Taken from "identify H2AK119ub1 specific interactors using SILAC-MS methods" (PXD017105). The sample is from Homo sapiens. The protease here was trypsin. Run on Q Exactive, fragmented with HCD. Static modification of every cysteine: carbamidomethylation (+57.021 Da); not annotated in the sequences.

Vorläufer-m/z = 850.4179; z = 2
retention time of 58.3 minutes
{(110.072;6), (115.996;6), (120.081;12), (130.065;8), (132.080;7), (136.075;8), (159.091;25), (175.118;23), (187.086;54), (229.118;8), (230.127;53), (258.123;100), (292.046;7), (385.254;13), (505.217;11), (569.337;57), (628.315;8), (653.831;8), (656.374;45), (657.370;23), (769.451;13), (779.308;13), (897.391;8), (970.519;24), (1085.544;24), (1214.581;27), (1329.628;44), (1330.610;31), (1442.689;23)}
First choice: AWLDEDSNLSPSPLR (high)
Mods: none
Molecular formula: C74H114N20O26
Matched intensity: 69%
Bond coverage: 10 of 14
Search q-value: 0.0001
Annotation: 258.123 b2; 569.337 y5; 230.127 a2; 656.374 y6; 1329.628 y12; 1214.581 y11; 159.091 imm W; 1085.544 y10; 970.519 y9; 175.118 y1; 1442.689 y13; 385.254 y3; 769.451 y7; 229.118 LD internal